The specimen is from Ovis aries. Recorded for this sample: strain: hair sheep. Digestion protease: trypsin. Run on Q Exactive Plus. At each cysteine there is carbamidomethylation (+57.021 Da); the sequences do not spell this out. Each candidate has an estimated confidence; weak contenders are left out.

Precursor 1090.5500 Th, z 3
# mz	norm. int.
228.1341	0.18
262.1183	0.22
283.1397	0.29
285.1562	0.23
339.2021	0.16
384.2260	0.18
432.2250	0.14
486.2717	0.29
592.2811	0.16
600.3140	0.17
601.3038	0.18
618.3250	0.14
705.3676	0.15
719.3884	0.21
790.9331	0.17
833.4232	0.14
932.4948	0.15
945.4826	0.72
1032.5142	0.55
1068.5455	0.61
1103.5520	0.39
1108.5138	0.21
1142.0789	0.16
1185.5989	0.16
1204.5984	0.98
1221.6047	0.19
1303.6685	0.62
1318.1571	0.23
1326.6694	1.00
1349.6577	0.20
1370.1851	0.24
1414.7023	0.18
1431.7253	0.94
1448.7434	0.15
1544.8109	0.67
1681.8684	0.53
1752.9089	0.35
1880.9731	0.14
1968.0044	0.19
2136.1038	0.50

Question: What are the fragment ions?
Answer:
m/z 719.3884: y6
m/z 945.4826: y8
m/z 1032.5142: y9
m/z 1103.5520: y10
m/z 1204.5984: y11
m/z 1303.6685: y12
m/z 1431.7253: y13
m/z 1544.8109: y14
m/z 1681.8684: y15
m/z 1752.9089: y16
m/z 1880.9731: y17
m/z 1968.0044: y18
m/z 2136.1038: y20
m/z 1068.5455: y20²⁺
m/z 1142.0789: y21²⁺
m/z 1185.5989: y22²⁺
m/z 1326.6694: y25²⁺
m/z 1370.1851: y26²⁺
m/z 384.2260: b4
m/z 618.3250: b6
m/z 1414.7023: y13-NH3
m/z 1318.1571: y25-NH3²⁺
m/z 600.3140: b6-H2O
m/z 601.3038: b6-NH3
m/z 228.1341: int(LN)
m/z 262.1183: int(NF)
m/z 283.1397: int(PGQ)
m/z 285.1562: int(GLN)
m/z 432.2250: int(GLNF)
m/z 592.2811: int(PASQAH)

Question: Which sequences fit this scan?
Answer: {"VGLNFSPGQSFPASQAHLQVTASPESLCALR": 0.99}

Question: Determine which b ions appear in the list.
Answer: b4 and b6.

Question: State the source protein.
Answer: Alpha-2-macroglobulin (JEQ12_014972, A0A836D4P6), residues 568 to 598; it is shared, with other genes numbering 1.

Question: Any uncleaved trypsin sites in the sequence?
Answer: None present.

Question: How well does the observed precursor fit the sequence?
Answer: By calculation the m/z is 1090.5506, which means an error of -0.5 ppm.